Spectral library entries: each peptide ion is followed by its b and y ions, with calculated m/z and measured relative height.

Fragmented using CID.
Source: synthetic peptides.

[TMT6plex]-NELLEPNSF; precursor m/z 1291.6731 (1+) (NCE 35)
473.256 [13] = b2+,
586.340 [23] = b3+,
699.424 [31] = b4+,
828.466 [100] = b5+,
925.519 [2] = b6+,
1039.562 [6] = b7+,
1126.594 [8] = b8+

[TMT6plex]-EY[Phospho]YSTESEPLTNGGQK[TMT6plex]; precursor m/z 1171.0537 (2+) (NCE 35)
359.213 [4] = b1+,
376.276 [14] = y1+,
504.334 [4] = y2+,
522.306 [2] = y8++,
561.356 [4] = y3+,
586.827 [5] = y9++,
602.242 [6] = b2+,
618.377 [28] = y4+,
630.343 [1] = y10++,
732.420 [14] = y5+,
745.388 [2] = y12++,
765.306 [9] = b3+,
788.904 [2] = y13++,
833.468 [20] = y6+,
852.338 [3] = b4+,
870.436 [4] = y14++,
946.552 [5] = y7+,
953.385 [4] = b5+,
1043.605 [100] = y8+,
1082.428 [30] = b6+,
1259.679 [22] = y10+,
1298.503 [41] = b8+,
1388.722 [6] = y11+,
1395.555 [2] = b9+,
1489.770 [5] = y12+,
1508.640 [12] = b10+,
1576.802 [6] = y13+,
1609.687 [1] = b11+,
1723.730 [6] = b12+,
1739.865 [3] = y14+,
1780.752 [1] = b13+,
1837.773 [2] = b14+,
1965.832 [3] = b15+,
1982.895 [2] = y15+

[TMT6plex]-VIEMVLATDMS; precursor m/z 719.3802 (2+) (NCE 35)
237.090 [14] = y2+,
329.239 [5] = b1+,
352.117 [14] = y3+,
442.323 [10] = b2+,
453.165 [43] = y4+,
524.202 [43] = y5+,
571.365 [14] = b3+,
637.286 [57] = y6+,
702.406 [90] = b4+,
801.474 [95] = b5+,
867.395 [5] = y8+,
914.558 [81] = b6+,
985.595 [100] = b7+,
996.438 [10] = y9+,
1086.643 [62] = b8+,
1201.670 [62] = b9+

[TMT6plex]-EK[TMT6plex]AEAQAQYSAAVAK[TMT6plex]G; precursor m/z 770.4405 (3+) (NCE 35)
359.213 [2] = b1+,
416.758 [1] = y7++,
433.297 [12] = y2+,
458.779 [7] = b4++,
494.297 [4] = b5++,
504.334 [27] = y3+,
558.327 [16] = b6++,
562.319 [5] = y9++,
593.845 [20] = b7++,
597.838 [5] = y10++,
603.403 [26] = y4+,
657.875 [67] = b8++,
661.867 [6] = y11++,
674.440 [29] = y5+,
697.385 [7] = y12++,
739.406 [82] = b9++,
745.477 [100] = y6+,
782.922 [11] = b10++,
787.508 [2] = b3+,
818.441 [30] = b11++,
832.509 [23] = y7+,
853.959 [55] = b12++,
903.494 [33] = b13++,
916.550 [4] = b4+,
939.012 [19] = b14++,
976.054 [7] = y15++,
987.588 [3] = b5+,
995.572 [15] = y8+,
1115.646 [3] = b6+,
1117.641 [1] = b15++,
1123.631 [3] = y9+,
1186.683 [5] = b7+,
1194.668 [2] = y10+,
1314.742 [2] = b8+,
1322.727 [1] = y11+

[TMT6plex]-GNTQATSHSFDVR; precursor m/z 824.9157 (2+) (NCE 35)
274.187 [35] = y2+,
401.235 [5] = b2+,
474.730 [2] = y8++,
502.282 [3] = b3+,
513.762 [3] = b8++,
536.283 [2] = y4+,
557.278 [4] = b9++,
574.278 [1] = y10++,
623.315 [6] = y5+,
630.341 [14] = b4+,
681.823 [1] = y12++,
688.326 [27] = b11++,
701.378 [10] = b5+,
737.860 [12] = b12++,
760.374 [31] = y6+,
802.426 [45] = b6+,
847.406 [9] = y7+,
889.458 [9] = b7+,
948.453 [8] = y8+,
1019.490 [9] = y9+,
1026.517 [8] = b8+,
1113.549 [2] = b9+,
1147.549 [4] = y10+,
1248.597 [3] = y11+,
1260.617 [3] = b10+,
1362.640 [3] = y12+,
1375.644 [100] = b11+,
1474.712 [12] = b12+

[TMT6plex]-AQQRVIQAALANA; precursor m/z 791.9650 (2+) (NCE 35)
301.207 [5] = b1+,
429.266 [3] = b2+,
459.256 [2] = y5+,
463.293 [2] = b6++,
513.806 [15] = y10++,
527.322 [10] = b7++,
530.293 [1] = y6+,
557.324 [1] = b3+,
562.841 [71] = b8++,
598.359 [76] = b9++,
641.865 [3] = y12++,
654.901 [73] = b10++,
690.420 [67] = b11++,
713.426 [5] = b4+,
747.441 [100] = b12++,
771.436 [8] = y8+,
812.494 [2] = b5+,
925.578 [6] = b6+,
1026.605 [8] = y10+,
1053.637 [7] = b7+,
1124.674 [91] = b8+,
1195.711 [33] = b9+,
1282.723 [2] = y12+,
1308.795 [3] = b10+,
1379.832 [3] = b11+

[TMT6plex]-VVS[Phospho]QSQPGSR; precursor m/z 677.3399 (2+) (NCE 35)
262.151 [2] = y2+,
272.646 [2] = y5++,
316.162 [1] = y6++,
319.172 [2] = y3+,
329.239 [12] = b1+,
416.225 [100] = y4+,
428.307 [13] = b2+,
463.690 [4] = y8++,
513.224 [2] = y9++,
544.284 [13] = y5+,
595.305 [7] = b3+,
631.316 [26] = y6+,
723.364 [3] = b4+,
759.374 [32] = y7+,
810.396 [7] = b5+,
926.373 [11] = y8+,
938.455 [33] = b6+,
1025.441 [3] = y9+,
1035.507 [1] = b7+,
1092.529 [1] = b8+,
1179.561 [6] = b9+

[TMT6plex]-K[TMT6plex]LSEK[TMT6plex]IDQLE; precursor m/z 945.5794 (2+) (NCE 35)
587.428 [5] = b1+,
637.426 [5] = b5++,
693.968 [6] = b6++,
700.512 [2] = b2+,
751.482 [100] = b7++,
787.544 [1] = b3+,
815.511 [17] = b8++,
872.053 [22] = b9++,
916.587 [5] = b4+,
974.572 [3] = y6+,
1190.647 [3] = y8+,
1303.731 [4] = y9+

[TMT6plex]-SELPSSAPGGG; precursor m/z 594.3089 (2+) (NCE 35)
287.135 [62] = y4+,
358.172 [4] = y5+,
445.204 [2] = y6+,
559.329 [13] = b3+,
629.289 [10] = y8+,
742.373 [1] = y9+,
743.414 [4] = b5+,
830.446 [6] = b6+,
901.483 [100] = b7+